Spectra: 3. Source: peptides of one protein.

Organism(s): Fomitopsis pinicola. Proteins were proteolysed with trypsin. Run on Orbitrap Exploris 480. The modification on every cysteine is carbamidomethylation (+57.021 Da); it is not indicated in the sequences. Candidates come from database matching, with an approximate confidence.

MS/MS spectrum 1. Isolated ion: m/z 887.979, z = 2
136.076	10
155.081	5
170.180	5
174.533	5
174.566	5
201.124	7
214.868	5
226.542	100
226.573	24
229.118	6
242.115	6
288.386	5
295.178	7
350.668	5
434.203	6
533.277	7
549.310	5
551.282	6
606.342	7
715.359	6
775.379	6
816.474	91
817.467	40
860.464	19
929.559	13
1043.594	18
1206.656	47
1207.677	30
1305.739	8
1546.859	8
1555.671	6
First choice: EVGPSVYNIPLGGGLFR [99%]
Ions assigned: 549.31 = y5; 606.34 = y6 +G; 816.47 = y8 +PL; 929.56 = y9 +I; 1043.59 = y10 +N; 1206.66 = y11 +Y; 1305.74 = y12 +V; 1546.86 = y15 +GPS; 229.12 = b2 +EV; 551.28 = b6-H2O; 201.12 = a2; 155.08 = GP internal; 242.12 = GPS internal; 136.08 = imm. Y

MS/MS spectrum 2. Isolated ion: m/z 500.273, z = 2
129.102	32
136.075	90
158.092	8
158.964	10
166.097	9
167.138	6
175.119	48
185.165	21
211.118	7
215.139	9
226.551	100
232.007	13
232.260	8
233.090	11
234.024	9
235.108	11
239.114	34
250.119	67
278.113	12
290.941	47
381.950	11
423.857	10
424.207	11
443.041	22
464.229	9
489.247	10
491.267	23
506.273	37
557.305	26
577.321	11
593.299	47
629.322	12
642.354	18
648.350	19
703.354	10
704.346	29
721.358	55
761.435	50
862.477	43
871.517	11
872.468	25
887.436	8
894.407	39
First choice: HTLALAMSR [99%]
Ions assigned: 175.12 = y1 +R; 464.23 = y4 +AMS; 648.35 = y6 +AL; 761.44 = y7 +L; 862.48 = y8 +T; 239.11 = b2 +HT; 158.09 = y1-NH3; 211.12 = a2; 491.27 = prec-H2O^2+

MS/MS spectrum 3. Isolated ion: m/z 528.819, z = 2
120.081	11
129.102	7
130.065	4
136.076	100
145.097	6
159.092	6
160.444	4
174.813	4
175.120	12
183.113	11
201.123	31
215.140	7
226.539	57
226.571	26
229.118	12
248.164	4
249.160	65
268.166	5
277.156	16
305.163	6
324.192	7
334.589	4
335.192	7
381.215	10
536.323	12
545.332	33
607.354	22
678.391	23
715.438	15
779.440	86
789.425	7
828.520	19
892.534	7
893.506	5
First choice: EVLGLPLSTK [99%]
Ions assigned: 248.16 = y2 +TK; 335.19 = y3 +S; 545.33 = y5 +PL; 715.44 = y7 +GL; 828.52 = y8 +L; 229.12 = b2 +EV; 129.10 = y1-H2O; 324.19 = b3-H2O; 381.22 = b4-H2O; 201.12 = a2; 268.17 = GLP internal
Probable co-eluting peptide: YLTAATIFR (2+, m/z 528.30): 175.12 = y1; 277.16 = b2; 536.32 = y4; 607.35 = y5; 678.39 = y6; 779.44 = y7

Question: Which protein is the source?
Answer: Proteasome subunit beta (FOMPIDRAFT_1022687, S8EE17, Fomitopsis schrenkii).

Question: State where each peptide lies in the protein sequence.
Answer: EVGPSVYNIPLGGGLFR (123-139), HTLALAMSR (175-183), EVLGLPLSTK (219-228).

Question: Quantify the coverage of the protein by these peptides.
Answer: Coverage 15% (36/241 residues).